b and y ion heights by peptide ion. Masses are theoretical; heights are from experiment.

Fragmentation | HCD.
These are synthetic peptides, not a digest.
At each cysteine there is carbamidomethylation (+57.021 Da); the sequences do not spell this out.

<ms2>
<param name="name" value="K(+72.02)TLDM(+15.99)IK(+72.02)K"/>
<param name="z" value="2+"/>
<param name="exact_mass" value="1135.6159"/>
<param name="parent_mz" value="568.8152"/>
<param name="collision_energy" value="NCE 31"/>
<mz_values>990.518 936.507 835.459 790.401 722.375 607.348 495.762 460.313 347.229 304.178 302.171 147.113</mz_values>
<intensity_values>20 16 45 1 24 13 5 12 31 1 29 100</intensity_values>
<ion>"b(7)+" "y(7)+" "y(6)+" "b(6)+" "y(5)+" "y(4)+" "b(7)++" "y(3)+" "y(2)+" "y(4)++" "b(2)+" "y(1)+"</ion>
</ms2>

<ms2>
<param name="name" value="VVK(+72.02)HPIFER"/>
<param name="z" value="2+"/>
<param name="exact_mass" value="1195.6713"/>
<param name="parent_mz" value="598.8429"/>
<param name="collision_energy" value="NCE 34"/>
<mz_values>1097.610 1022.567 998.542 893.524 798.426 746.456 661.367 564.314 549.309 536.319 499.775 451.230 399.716 399.260 331.187 304.162 199.144 175.119</mz_values>
<intensity_values>2 1 26 1 40 1 100 4 6 5 12 4 13 17 3 1 4 16</intensity_values>
<ion>"y(8)+" "b(8)+" "y(7)+" "b(7)+" "y(6)+" "b(6)+" "y(5)+" "y(4)+" "y(8)++" "b(4)+" "y(7)++" "y(3)+" "y(6)++" "b(3)+" "y(5)++" "y(2)+" "b(2)+" "y(1)+"</ion>
</ms2>

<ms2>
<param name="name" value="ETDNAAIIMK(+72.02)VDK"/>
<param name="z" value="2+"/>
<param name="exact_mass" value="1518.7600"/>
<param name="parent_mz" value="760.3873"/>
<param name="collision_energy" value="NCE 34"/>
<mz_values>1289.677 1174.650 1060.607 989.570 918.533 805.449 715.326 692.365 602.242 561.324 531.205 460.167 361.208 346.124 262.140 231.098 147.113</mz_values>
<intensity_values>13 9 28 92 86 100 4 71 9 55 14 5 36 5 29 10 17</intensity_values>
<ion>"y(11)+" "y(10)+" "y(9)+" "y(8)+" "y(7)+" "y(6)+" "b(7)+" "y(5)+" "b(6)+" "y(4)+" "b(5)+" "b(4)+" "y(3)+" "b(3)+" "y(2)+" "b(2)+" "y(1)+"</ion>
</ms2>

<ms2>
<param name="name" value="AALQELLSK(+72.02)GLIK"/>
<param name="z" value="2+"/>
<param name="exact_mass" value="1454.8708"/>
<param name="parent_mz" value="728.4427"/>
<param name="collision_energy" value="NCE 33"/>
<mz_values>1384.841 1313.804 1200.720 1072.661 943.619 830.535 739.435 717.451 630.419 626.351 513.267 430.302 415.771 384.224 373.281 260.197 256.166 147.113 143.081</mz_values>
<intensity_values>1 5 32 99 74 83 3 100 31 11 16 38 2 9 8 16 30 20 18</intensity_values>
<ion>"y(12)+" "y(11)+" "y(10)+" "y(9)+" "y(8)+" "y(7)+" "b(7)+" "y(6)+" "y(5)+" "b(6)+" "b(5)+" "y(4)+" "y(7)++" "b(4)+" "y(3)+" "y(2)+" "b(3)+" "y(1)+" "b(2)+"</ion>
</ms2>

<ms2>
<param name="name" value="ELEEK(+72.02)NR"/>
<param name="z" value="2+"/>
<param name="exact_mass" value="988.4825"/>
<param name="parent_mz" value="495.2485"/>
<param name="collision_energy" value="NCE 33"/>
<mz_values>747.363 618.321 489.278 289.162 243.134 175.119</mz_values>
<intensity_values>37 51 58 21 22 100</intensity_values>
<ion>"y(5)+" "y(4)+" "y(3)+" "y(2)+" "b(2)+" "y(1)+"</ion>
</ms2>

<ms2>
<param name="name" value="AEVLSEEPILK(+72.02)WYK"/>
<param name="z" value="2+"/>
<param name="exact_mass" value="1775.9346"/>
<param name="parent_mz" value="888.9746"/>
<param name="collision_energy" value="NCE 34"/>
<mz_values>1576.862 1477.794 1364.710 1277.678 1148.635 1019.592 922.540 809.456 696.372 496.255 413.239 310.176 300.155 201.087 147.113</mz_values>
<intensity_values>2 7 24 11 15 52 38 13 26 21 6 12 57 100 16</intensity_values>
<ion>"y(12)+" "y(11)+" "y(10)+" "y(9)+" "y(8)+" "y(7)+" "y(6)+" "y(5)+" "y(4)+" "y(3)+" "b(4)+" "y(2)+" "b(3)+" "b(2)+" "y(1)+"</ion>
</ms2>